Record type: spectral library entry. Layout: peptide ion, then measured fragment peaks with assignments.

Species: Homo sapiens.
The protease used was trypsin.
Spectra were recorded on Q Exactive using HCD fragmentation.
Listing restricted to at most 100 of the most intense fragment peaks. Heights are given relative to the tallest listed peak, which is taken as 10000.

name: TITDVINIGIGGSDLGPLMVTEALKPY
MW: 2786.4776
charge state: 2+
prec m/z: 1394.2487
> 197.129 [1234] "b2-H2O"
> 201.084 [1101]
> 204.086 [9014]
> 215.139 [4812] "b2"
> 217.081 [1676]
> 228.133 [1528] "int(GIG)"
> 242.184 [1732]
> 266.149 [996]
> 268.164 [1553] "int(LGP)"
> 274.090 [3979]
> 279.132 [3799] "y2"
> 285.154 [1016] "int(NIG)"
> 292.101 [1322]
> 296.194 [1113]
> 302.132 [1469] "int(TEA)"
> 311.171 [1133]
> 316.148 [3950] "int(TDV)"
> 316.183 [1256] "b3"
> 342.127 [979]
> 366.136 [3838]
> 395.191 [1232]
> 398.237 [1086] "int(INIG)"
> 399.185 [2615]
> 407.226 [3350] "y3"
> 411.218 [1273]
> 413.203 [2556] "b4-H2O"
> 415.218 [2018] "int(TEAL)"
> 417.195 [1514]
> 429.233 [3047] "int(ITDV)"
> 431.213 [6133] "b4"
> 441.252 [1331] "int(PLMV)"
> 458.177 [1138]
> 484.275 [1201]
> 502.284 [3625] "a5"
> 512.271 [7148] "b5-H2O"
> 530.280 [7661] "b5"
> 531.293 [1302]
> 542.309 [1332]
> 543.278 [2228]
> 589.284 [1395]
> 599.312 [1262]
> 600.294 [1294]
> 625.352 [3340] "b6-H2O"
> 627.307 [1665]
> 643.363 [2300] "b6"
> 656.355 [2610]
> 661.309 [1177]
> 679.336 [1448]
> 696.381 [1263]
> 697.349 [1515]
> 712.384 [1472]
> 713.379 [1548]
> 722.372 [2688]
> 726.386 [1464]
> 739.399 [3462] "b7-H2O"
> 740.387 [3289] "b7-NH3"
> 750.364 [1602]
> 752.388 [1315]
> 757.407 [2676] "b7"
> 810.399 [2495]
> 821.427 [2917] "y7"
> 827.448 [1284]
> 828.391 [1246]
> 852.465 [1765] "b8-H2O"
> 853.468 [2157] "b8-NH3"
> 870.494 [6899] "b8"
> 894.473 [1521]
> 909.470 [1410]
> 910.481 [1979] "b9-NH3"
> 912.485 [3823]
> 913.468 [1382]
> 927.481 [1642]
> 934.490 [2561]
> 998.488 [1945]
> 1040.559 [2202]
> 1098.544 [2291]
> 1111.547 [1417]
> 1177.572 [2896]
> 1180.562 [1726]
> 1254.666 [2200]
> 1261.678 [1768] "y11"
> 1267.605 [1410]
> 1318.703 [2089] "y12"
> 1319.672 [1578]
> 1341.679 [2549]
> 1351.693 [2373]
> 1353.693 [2668]
> 1398.661 [2255]
> 1511.783 [1531]
> 1512.761 [2043]
> 1538.789 [1427]
> 1584.315 [1840]
> 1690.849 [2261] "y16"
> 1747.880 [7393] "y17"
> 1860.943 [2347] "y18"
> 1917.997 [7534] "y19"
> 1919.014 [10000] "y19 13C"
> 1919.959 [5205]
> 2145.091 [3438] "y21"
> 2605.337 [1959]
$$$$
How sure: confident, 99%

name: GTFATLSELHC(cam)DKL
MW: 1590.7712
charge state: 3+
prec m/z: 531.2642
> 110.071 [1198] "immonium H"
> 113.071 [711]
> 120.081 [10000] "immonium F"
> 129.102 [1595]
> 130.065 [386]
> 130.085 [341]
> 131.081 [1115] "a2"
> 132.101 [306] "y1"
> 136.075 [1045]
> 141.065 [553] "b2-H2O"
> 143.117 [453]
> 145.097 [410] "int(AT-CO)"
> 147.112 [654]
> 157.133 [369]
> 159.075 [895] "b2"
> 159.091 [784]
> 169.133 [347]
> 170.059 [370]
> 171.112 [364]
> 173.092 [759] "int(AT)"
> 173.128 [684] "int(LS-CO)"
> 175.119 [671]
> 187.143 [4031] "int(TL-CO)"
> 189.086 [305] "int(SE-CO)"
> 191.117 [1768] "int(FA-CO)"
> 197.128 [485] "int(TL-H2O)"
> 199.086 [383]
> 199.143 [399]
> 199.180 [1810]
> 201.123 [934] "int(LS)"
> 215.138 [1212] "int(TL)"
> 217.081 [649] "int(SE)"
> 219.112 [1484] "int(FA)"
> 221.128 [566]
> 226.117 [349]
> 227.080 [332]
> 227.175 [876]
> 229.153 [707]
> 233.164 [598]
> 240.133 [328]
> 240.170 [346]
> 244.165 [316]
> 251.149 [686] "int(LH)"
> 260.138 [589]
> 260.196 [861] "y2"
> 268.164 [568]
> 276.063 [367] "int(C(cam)D)"
> 284.195 [492]
> 288.133 [1628] "b3-H2O"
> 288.202 [542]
> 296.105 [560]
> 298.093 [715] "int(HC(cam))"
> 302.143 [520]
> 307.143 [921]
> 312.154 [344]
> 320.160 [667] "int(TFA)"
> 336.659 [320] "y5²⁺"
> 361.195 [637]
> 393.202 [487] "y6²⁺"
> 404.158 [569] "int(C(cam)DK)"
> 406.210 [457]
> 413.123 [652] "int(HC(cam)D)"
> 439.228 [401]
> 467.224 [842] "int(SELH)"
> 477.249 [442]
> 492.235 [314] "y8-H2O²⁺"
> 501.237 [1393] "y8²⁺"
> 535.253 [1581] "y4"
> 541.216 [832] "int(HC(cam)DK)"
> 557.780 [882] "y9²⁺"
> 587.291 [368]
> 595.283 [406]
> 608.306 [914] "y10²⁺"
> 617.356 [325]
> 627.252 [515]
> 635.313 [449] "y11-NH3²⁺"
> 643.821 [525] "y11²⁺"
> 654.298 [528] "y5-H2O"
> 672.310 [2527] "y5"
> 677.366 [585]
> 730.445 [341]
> 742.279 [727]
> 783.350 [304]
> 785.395 [1265] "y6"
> 802.403 [506]
> 833.453 [1071]
> 837.421 [357]
> 850.366 [412]
> 855.369 [355]
> 870.375 [1315]
> 871.367 [587]
> 875.420 [364]
> 888.392 [373]
> 896.434 [366] "y7-H2O"
> 914.439 [954] "y7"
> 946.537 [339]
> 983.455 [548] "y8-H2O"
> 1001.468 [4163] "y8"
> 1114.544 [838] "y9"
> 1215.591 [440] "y10"
$$$$
How sure: confident, 99%